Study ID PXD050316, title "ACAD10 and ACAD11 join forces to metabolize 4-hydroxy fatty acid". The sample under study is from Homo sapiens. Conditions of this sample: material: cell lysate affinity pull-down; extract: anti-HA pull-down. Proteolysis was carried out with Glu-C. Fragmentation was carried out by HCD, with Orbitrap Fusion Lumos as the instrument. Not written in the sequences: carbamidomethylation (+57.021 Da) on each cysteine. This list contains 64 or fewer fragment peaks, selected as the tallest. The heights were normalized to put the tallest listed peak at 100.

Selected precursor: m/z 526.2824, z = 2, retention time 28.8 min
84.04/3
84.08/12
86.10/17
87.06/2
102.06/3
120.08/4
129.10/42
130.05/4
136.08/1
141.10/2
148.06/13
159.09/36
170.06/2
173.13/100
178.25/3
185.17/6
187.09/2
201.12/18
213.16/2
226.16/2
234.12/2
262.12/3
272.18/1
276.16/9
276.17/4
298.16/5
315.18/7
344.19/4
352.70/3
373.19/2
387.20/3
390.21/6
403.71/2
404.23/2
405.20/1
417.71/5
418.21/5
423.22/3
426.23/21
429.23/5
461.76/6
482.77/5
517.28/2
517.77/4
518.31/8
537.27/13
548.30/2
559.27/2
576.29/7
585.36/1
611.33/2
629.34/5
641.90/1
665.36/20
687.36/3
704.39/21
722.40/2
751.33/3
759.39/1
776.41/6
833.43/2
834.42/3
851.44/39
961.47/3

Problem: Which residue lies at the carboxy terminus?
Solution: Glutamate, written E.

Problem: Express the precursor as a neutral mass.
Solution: 1050.550 Da, calculated as (m/z − 1.00728) × 2.

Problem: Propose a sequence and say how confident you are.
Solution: SLWKNFKE - 0.99

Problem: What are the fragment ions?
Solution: 84.04 = E-H2O immonium | 84.08 = K-NH3 immonium | 86.10 = L/I immonium | 87.06 = N immonium | 102.06 = E immonium | 120.08 = F immonium | 130.05 = y1-H2O+ | 148.06 = y1+ | 159.09 = W immonium | 173.13 = a2+ | 201.12 = b2+ | 234.12 = int NF-CO | 262.12 = int NF | 276.16 = y2+ | 276.17 = int FK | 315.18 = int WK | 387.20 = b3+ | 390.21 = int KNF | 417.71 = y6-NH3++ | 423.22 = y3+ | 426.23 = y6++ | 429.23 = int WKN | 482.77 = y7++ | 517.28 = parent-H2O++ | 517.77 = parent-NH3++ | 518.31 = int KNFK | 537.27 = y4+ | 576.29 = int WKNF | 611.33 = b5-H2O+ | 629.34 = b5+ | 665.36 = y5+ | 759.39 = b6-NH3+ | 776.41 = b6+ | 833.43 = y6-H2O+ | 834.42 = y6-NH3+ | 851.44 = y6+

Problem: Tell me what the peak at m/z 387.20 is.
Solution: m/z 387.20 is labelled b3+, which refers to the first 3 residues (SLW), charge 1+.

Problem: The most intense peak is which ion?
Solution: m/z 173.13 is due to a2+, that is, the first 2 residues (SL), charge 1+, minus CO.

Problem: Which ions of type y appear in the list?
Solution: y1, y2, y3, y4, y5, y6 and y7.

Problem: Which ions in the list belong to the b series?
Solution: b2, b3, b5 and b6.